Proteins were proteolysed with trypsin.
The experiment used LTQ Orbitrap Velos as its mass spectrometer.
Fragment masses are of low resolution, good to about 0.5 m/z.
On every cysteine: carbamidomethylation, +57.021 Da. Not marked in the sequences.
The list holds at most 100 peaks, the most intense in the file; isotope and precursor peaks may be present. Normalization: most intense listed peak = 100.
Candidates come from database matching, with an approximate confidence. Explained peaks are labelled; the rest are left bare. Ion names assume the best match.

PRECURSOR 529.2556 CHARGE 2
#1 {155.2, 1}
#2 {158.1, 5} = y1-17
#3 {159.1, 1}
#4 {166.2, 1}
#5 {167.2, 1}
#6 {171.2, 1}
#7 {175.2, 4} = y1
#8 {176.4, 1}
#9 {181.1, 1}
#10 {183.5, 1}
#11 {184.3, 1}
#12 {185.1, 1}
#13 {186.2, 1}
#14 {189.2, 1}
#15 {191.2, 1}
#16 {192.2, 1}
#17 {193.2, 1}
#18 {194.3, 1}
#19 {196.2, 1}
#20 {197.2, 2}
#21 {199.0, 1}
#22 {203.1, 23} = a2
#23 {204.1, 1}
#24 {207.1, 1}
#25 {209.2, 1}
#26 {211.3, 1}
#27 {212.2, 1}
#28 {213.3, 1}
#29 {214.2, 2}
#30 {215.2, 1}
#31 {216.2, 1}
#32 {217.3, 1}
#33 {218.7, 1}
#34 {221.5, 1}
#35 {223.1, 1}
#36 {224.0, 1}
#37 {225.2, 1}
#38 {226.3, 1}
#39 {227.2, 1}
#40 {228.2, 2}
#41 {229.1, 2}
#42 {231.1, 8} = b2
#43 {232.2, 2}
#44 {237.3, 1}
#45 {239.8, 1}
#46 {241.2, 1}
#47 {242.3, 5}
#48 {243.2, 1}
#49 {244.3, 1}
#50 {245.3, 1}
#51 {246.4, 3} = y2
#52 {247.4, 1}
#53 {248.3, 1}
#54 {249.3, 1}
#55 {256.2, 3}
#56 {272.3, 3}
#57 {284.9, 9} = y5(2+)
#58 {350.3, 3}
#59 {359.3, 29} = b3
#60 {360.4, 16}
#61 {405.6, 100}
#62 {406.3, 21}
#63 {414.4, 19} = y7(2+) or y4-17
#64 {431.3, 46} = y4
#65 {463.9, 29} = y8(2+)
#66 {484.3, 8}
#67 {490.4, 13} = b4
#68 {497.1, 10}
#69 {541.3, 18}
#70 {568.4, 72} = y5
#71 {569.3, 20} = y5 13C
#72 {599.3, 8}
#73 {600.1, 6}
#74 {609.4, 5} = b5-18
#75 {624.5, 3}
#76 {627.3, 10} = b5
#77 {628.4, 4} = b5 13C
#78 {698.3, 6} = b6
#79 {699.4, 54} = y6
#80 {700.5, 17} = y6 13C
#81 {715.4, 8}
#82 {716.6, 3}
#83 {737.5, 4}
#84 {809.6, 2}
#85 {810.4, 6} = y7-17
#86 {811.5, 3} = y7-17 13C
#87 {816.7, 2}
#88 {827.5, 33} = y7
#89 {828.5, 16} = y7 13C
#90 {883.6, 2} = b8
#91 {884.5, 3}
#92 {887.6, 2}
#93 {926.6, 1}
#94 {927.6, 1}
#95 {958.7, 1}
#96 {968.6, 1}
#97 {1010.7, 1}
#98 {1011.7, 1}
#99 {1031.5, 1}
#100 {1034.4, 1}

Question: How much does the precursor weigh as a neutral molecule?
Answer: 1056.497 Da, obtained as 2 × (m/z − 1.00728).

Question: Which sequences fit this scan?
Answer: MVQMHANAR (99%)